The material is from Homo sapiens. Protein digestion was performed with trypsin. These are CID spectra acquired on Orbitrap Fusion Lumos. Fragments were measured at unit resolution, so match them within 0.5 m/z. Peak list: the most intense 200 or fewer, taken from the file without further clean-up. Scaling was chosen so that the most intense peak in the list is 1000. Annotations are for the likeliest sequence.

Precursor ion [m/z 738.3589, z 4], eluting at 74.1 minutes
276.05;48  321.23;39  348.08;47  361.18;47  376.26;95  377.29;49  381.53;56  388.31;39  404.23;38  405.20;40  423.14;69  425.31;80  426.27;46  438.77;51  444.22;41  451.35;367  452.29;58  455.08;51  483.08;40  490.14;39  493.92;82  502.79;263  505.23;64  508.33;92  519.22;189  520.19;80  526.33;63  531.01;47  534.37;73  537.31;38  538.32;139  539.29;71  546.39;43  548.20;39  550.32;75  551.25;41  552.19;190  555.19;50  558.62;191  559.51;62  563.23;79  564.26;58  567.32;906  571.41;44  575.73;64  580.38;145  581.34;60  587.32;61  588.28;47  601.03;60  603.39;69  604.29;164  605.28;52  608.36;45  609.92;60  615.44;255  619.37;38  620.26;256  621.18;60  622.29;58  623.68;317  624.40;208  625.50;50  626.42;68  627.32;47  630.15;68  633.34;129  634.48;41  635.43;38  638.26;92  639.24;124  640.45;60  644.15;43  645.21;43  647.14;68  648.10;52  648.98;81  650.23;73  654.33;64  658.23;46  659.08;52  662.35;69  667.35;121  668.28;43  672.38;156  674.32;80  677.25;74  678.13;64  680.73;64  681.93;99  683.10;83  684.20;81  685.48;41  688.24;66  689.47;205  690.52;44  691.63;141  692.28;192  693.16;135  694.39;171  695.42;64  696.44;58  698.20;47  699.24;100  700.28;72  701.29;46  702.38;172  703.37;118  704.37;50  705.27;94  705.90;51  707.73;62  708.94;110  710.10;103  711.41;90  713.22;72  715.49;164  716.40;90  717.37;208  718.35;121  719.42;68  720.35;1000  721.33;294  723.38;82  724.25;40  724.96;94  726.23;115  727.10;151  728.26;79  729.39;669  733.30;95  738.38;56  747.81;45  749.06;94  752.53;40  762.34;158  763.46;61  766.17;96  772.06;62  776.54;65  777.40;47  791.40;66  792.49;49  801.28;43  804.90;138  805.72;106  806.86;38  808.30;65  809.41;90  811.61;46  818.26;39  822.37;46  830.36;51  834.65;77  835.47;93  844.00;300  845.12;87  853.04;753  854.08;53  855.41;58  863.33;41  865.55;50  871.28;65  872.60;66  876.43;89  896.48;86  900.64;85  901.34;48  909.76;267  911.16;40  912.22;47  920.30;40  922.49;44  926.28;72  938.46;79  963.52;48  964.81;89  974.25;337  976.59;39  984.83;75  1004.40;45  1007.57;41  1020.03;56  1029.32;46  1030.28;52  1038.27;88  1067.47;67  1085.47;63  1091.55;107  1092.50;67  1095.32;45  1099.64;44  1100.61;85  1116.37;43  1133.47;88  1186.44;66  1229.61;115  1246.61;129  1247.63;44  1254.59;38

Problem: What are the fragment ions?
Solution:
y2	276.05
b1	376.26
y3	405.20
b2	505.23
y4	519.22
y4 isotope	520.19
b7^2	567.32
y5	620.26
y5 isotope	621.18
b3	633.34
b3 isotope	634.48
y6	733.30
b4	762.34
b4 isotope	763.46
y15-18^2	844.00
y15^2	853.04
b5	876.43
y16^2	909.76
y8	963.52
y17^2	974.25
b6	1004.40
y18^2	1038.27
b7	1133.47
b8-17	1229.61
b8	1246.61
b8 isotope	1247.63

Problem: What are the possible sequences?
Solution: [TMTpro]-AEQENQELPDEGTLEETLTNETR
Confidence: 99%

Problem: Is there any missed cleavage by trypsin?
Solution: No, none.

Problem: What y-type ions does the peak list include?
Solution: y2, y3, y4, y5, y6, y8, y15, y16, y17 and y18.